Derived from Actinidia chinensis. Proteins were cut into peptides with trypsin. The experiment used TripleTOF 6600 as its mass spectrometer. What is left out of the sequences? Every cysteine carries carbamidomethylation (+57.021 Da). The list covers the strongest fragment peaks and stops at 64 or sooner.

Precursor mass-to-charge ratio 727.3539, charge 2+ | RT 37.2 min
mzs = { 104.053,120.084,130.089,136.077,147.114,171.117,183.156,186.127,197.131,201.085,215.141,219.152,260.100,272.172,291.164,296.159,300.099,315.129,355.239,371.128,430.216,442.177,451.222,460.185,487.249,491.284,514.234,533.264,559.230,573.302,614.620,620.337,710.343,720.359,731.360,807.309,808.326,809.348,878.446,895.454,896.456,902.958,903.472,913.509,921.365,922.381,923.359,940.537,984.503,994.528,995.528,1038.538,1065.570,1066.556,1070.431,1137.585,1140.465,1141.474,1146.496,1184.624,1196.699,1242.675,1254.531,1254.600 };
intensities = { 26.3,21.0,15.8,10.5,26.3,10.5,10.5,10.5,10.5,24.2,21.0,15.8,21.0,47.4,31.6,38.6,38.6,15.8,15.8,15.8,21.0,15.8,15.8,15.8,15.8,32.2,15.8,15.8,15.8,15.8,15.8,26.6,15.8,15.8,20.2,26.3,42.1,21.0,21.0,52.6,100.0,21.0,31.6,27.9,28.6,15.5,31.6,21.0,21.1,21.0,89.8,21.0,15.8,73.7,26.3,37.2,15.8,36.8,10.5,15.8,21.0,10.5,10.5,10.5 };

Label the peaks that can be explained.
147.114  y1
291.164  y3
491.284  y5
620.337  y6
895.454  y8
994.528  y9
1065.570  y10
460.185  b5
130.089  y1-NH3
186.127  y2-H2O
731.360  y7-NH3
878.446  y8-NH3
300.099  b3-H2O
442.177  b5-H2O
1146.496  b11-NH3
104.053  M immonium
120.084  F immonium

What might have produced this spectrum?
EGMAAVFQEISSGK - 99%

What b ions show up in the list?
b5.

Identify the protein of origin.
Cyclase-associated protein (CEY00_Acc24900, A0A2R6PX78), residues 256 to 269.

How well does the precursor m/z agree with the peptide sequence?
The expected m/z is 727.3532, making the error +0.9 ppm.